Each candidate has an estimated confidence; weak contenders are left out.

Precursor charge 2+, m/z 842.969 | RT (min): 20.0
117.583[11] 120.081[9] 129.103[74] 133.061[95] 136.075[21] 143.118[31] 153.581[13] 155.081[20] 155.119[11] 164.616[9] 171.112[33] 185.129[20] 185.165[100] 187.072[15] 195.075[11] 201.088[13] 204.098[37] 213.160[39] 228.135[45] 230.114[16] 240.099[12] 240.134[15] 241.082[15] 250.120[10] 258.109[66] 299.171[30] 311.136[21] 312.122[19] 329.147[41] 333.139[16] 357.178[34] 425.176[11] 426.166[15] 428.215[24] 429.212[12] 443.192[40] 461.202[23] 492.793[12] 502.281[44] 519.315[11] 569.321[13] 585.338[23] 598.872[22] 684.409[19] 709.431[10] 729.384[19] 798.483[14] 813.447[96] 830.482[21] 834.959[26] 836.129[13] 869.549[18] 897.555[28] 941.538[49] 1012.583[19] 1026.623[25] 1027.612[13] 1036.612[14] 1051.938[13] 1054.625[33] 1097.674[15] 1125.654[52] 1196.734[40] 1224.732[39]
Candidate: VLDTRVEKIAVQEAN
Confidence: 0.99
Not ruled out: none
Modified residues: none
Calculated monoisotopic mass: 1683.9155 Da
Explained intensity: 52%
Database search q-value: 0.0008
Source protein: Small ribosomal subunit protein uS2 (rpsB, A0A0K2GB56)
Residues: 163-177
Taxon: Nitrospira moscoviensis
Precursor neutral mass: 1683.923 Da
Termini: one end was not made by the enzyme
Peaks accounted for: a2 (185.165), b7 (813.447), y1 (133.061), b10 (1125.654), b8 (941.538), int. QEA (329.147), a11 (1196.734), y4-18 (443.192), b11 (1224.732), b2 (213.160), y2 (204.098), int. VQE (357.178), b9 (1054.625), int. AVQ (299.171), int. AVQE (428.215), b5 (585.338), y4 (461.202), int. QEA-18 (311.136), b6 (684.409), y3 (333.139), a10 (1097.674), y2-17 (187.072), b9-18 (1036.612)

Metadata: Sampled organism(s): Nitrospira moscoviensis. Conditions of this sample: strain: M-1; genome: NZ_CP011801.1; material: cells; medium: NOB mineral salts medium with nitrite; setting: membrane bioreactor, steady state; extract: membrane protein fraction (DDM solubilised). Proteolytic enzyme: chymotrypsin. Measured on Q Exactive.